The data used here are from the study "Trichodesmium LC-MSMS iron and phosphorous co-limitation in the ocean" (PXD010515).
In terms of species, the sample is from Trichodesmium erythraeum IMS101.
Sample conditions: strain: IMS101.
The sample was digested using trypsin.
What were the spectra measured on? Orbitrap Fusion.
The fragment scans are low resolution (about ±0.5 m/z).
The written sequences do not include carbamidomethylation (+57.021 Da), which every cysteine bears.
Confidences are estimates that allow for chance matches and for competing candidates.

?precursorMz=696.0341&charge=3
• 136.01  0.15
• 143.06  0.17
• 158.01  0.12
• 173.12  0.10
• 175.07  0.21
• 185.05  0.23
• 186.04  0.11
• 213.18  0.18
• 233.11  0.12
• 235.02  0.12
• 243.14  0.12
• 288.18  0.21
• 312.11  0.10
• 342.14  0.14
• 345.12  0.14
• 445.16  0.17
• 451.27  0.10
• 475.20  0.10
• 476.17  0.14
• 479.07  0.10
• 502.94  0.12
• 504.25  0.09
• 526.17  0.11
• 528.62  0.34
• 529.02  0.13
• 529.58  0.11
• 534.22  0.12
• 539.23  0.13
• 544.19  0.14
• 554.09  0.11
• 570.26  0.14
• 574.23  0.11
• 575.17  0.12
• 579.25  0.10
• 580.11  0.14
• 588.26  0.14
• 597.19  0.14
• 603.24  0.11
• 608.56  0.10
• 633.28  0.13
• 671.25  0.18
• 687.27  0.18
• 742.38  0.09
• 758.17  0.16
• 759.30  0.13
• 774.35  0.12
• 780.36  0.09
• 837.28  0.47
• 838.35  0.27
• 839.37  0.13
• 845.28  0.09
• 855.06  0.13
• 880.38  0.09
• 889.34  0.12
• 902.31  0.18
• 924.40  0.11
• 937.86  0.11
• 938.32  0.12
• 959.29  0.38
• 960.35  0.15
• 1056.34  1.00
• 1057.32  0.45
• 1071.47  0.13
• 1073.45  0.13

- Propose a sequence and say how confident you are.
  VIVLESYIIPGGSSGYFER
Estimated confidence: 0.99

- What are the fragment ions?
  1056.34  y10
1057.32  y10 isotope
959.29  y9
528.62  y10++
185.05  a2
175.07  y1
902.31  y8
671.25  y5
213.18  b2
758.17  y6
136.01  Y immonium
960.35  y9 isotope
597.19  y4-NH3
158.01  y1-NH3
554.09  b5
937.86  y17++
312.11  b3
451.27  y3
845.28  y7

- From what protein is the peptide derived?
  prolycopene isomerase (Tery_2192, Q113A2), residues 45 to 63.